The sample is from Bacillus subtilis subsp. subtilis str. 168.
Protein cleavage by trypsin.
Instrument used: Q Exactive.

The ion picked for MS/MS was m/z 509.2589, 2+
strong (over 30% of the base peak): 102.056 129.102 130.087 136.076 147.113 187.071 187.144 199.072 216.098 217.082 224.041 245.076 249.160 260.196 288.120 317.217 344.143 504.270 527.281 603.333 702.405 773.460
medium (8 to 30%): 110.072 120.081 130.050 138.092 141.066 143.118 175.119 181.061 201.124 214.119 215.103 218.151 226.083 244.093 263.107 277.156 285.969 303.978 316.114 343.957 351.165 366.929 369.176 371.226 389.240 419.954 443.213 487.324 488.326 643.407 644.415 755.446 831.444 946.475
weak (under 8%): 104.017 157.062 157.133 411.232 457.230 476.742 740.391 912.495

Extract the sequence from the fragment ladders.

The precursor m/z of 509.2589 at charge 2+ translates to a neutral mass of 1016.503 Da.

y series (read from the C-terminus; start 19.018, water plus a proton):
y1 147.113: +128.095 = K
y2 260.196: +113.083 = L/I
y3 389.240: +129.044 = E
y4 504.270: +115.030 = D
y5 603.333: +99.063 = V
y6 702.405: +99.072 = V
y7 831.444: +129.039 = E
y8 946.475: +115.031 = a gap consistent with D
Between the last y ion and the whole peptide (MH+): 71.04 = A

Start at 1.007 (a proton) and follow the b series from the N-terminus:
b? 187.071: +186.064 = a gap (could be W, or A + D, or E + G, in either order)
b? 316.114: +129.043 = E

Combined: A[115.031]EVVDELK. These steps give only the mass of each gap. L is written for L/I.

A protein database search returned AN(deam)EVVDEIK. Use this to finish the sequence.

The gap of 115.031 is N(deam), calculated 115.027.
Peptide mass: 1016.503 Da (calculated).

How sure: very strong, 99%
Peaks accounted for: 147.113 -> y1, 260.196 -> y2, 389.240 -> y3, 504.270 -> y4, 603.333 -> y5, 702.405 -> y6, 831.444 -> y7, 946.475 -> y8, 187.071 -> b2, 316.114 -> b3, 129.102 -> y1-H2O, 130.087 -> y1-NH3, 371.226 -> y3-H2O, 288.120 -> a3, 344.143 -> int. N(deam)EV, 443.213 -> int. N(deam)EVV, 457.230 -> int. VDEI, 102.056 -> imm. E